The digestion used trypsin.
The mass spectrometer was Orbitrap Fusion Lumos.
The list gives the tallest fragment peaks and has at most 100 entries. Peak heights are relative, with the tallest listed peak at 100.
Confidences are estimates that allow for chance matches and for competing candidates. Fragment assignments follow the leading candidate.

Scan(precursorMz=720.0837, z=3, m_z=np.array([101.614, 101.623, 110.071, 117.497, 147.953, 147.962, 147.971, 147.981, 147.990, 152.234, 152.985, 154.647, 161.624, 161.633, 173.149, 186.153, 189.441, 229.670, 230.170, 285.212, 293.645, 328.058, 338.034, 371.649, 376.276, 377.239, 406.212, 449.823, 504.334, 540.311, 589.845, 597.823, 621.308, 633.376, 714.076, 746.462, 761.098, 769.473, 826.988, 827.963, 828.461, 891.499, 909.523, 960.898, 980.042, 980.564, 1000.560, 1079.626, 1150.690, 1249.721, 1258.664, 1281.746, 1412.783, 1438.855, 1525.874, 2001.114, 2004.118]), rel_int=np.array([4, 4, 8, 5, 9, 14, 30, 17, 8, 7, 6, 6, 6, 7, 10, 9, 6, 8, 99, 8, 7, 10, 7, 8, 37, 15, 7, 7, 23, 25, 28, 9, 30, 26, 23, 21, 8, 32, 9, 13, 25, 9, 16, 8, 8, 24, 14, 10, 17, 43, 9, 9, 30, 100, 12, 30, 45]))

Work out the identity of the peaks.
  230.17 tag ion
  1249.72 b7
  376.28 y1
  769.47 y9++
  621.31 b3
  1412.78 b8
  589.85 b6++
  633.38 y3
  540.31 b5++
  980.56 y6
  714.08 p-H2O+++
  504.33 y2
  746.46 y4
  909.52 y5
  377.24 b1
  827.96 b10++
  1525.87 b9
  1079.63 p++
  891.50 y11++
  826.99 y10++

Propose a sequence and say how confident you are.
[TMT6plex]-FEDK[TMT6plex]TVAYIEQK[TMT6plex] [very high, 99%]

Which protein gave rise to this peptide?
Protein disulfide-isomerase (PDIA3, A0A8C0NPX9), residues 215 to 226.

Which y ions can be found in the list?
y1, y2, y3, y4, y5, y6, y9, y10 and y11.

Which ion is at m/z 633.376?
m/z 633.376 is assigned as y3, that is, the last 3 residues (EQK), charge 1+.

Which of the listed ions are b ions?
b1, b3, b5, b6, b7, b8, b9 and b10.